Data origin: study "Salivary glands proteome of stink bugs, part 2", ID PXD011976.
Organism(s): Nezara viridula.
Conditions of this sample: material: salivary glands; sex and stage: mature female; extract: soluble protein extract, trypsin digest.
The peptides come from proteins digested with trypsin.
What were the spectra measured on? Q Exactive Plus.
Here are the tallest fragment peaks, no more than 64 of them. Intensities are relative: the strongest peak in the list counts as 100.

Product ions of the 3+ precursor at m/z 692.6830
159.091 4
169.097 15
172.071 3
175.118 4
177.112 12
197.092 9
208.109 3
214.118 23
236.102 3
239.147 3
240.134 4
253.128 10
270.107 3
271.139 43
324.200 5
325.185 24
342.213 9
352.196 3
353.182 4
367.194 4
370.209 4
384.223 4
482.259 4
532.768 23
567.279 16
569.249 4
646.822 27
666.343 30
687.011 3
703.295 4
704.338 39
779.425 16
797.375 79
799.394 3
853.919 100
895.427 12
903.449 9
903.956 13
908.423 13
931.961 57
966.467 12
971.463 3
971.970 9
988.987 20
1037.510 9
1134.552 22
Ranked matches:
* VNGVLWDLDRPLEFSC(cam)R | high
PTMs: carbamidomethylation on C16
Elemental formula: C92H142N26O27S
Calculated mass: 2075.0258 Da
Species: Nezara viridula
Neutral mass: 2075.027 Da
Peak annotations:
159.091 4 immonium W
169.097 15 n/a
172.071 3 int. NG
175.118 4 y1
177.112 12 n/a
197.092 9 b2-NH3
208.109 3 n/a
214.118 23 b2
236.102 3 n/a
239.147 3 n/a
240.134 4 n/a
253.128 10 b3-H2O
270.107 3 n/a
271.139 43 b3
324.200 5 n/a
325.185 24 n/a
342.213 9 a4
352.196 3 b4-H2O
353.182 4 b4-NH3
367.194 4 n/a
370.209 4 b4
384.223 4 int. NGVL
482.259 4 n/a
532.768 23 y8²⁺
567.279 16 n/a
569.249 4 y4
646.822 27 y10²⁺
666.343 30 n/a
687.011 3 precursor-NH3³⁺
703.295 4 n/a
704.338 39 y11²⁺
779.425 16 n/a
797.375 79 y12²⁺
799.394 3 n/a
853.919 100 y13²⁺
895.427 12 n/a
903.449 9 y14²⁺
903.956 13 y14²⁺ M+1
908.423 13 y7
931.961 57 y15²⁺
966.467 12 n/a
971.463 3 n/a
971.970 9 n/a
988.987 20 y16²⁺
1037.510 9 n/a
1134.552 22 n/a